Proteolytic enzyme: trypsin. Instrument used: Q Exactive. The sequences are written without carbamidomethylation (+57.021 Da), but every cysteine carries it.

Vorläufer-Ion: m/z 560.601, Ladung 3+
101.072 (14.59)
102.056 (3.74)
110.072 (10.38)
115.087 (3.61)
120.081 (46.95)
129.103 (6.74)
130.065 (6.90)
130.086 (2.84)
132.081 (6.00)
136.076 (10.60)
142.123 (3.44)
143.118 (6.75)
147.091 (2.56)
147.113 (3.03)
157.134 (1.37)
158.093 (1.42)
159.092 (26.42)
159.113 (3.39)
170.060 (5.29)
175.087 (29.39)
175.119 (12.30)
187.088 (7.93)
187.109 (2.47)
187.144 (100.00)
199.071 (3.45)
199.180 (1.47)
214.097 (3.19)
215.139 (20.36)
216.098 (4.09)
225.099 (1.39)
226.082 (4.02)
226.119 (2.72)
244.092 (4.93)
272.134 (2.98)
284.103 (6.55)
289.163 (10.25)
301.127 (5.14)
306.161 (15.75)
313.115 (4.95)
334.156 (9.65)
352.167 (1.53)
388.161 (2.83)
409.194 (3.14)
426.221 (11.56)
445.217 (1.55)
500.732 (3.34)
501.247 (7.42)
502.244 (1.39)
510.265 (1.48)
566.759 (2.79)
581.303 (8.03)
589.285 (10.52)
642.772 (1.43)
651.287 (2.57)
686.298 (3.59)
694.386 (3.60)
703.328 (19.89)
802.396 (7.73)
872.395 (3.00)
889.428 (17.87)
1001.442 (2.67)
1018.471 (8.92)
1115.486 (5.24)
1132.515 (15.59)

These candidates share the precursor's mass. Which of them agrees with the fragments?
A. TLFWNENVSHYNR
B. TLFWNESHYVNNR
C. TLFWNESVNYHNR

Answer C: TLFWNESVNYHNR. b and y ions that find a matching peak: 9 for A, 9 for B and 13 for C.

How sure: confident
Annotated peaks: 187.144: a2+; 120.081: imm F; 159.092: imm W; 215.139: b2+; 703.328: y5+; 889.428: y7+; 306.161: int FW-CO; 1132.515: y9+; 175.119: y1+; 426.221: y3+; 136.076: imm Y; 589.285: y4+; 110.072: imm H; 289.163: y2+; 334.156: int FW; 1018.471: y8+; 802.396: y6+; 1115.486: y9-NH3+; 301.127: int WN; 244.092: int NE; 216.098: int NE-CO; 226.082: int NE-H2O; 102.056: imm E; 686.298: y5-NH3+; 159.113: int SV-CO; 500.732: y8-H2O++; 409.194: y3-NH3+; 872.395: y7-NH3+; 272.134: y2-NH3+; 566.759: y9++; 1001.442: y8-NH3+; 651.287: y10-NH3++; 187.109: int SV; 445.217: y7++; 352.167: y5++; 158.093: y1-NH3+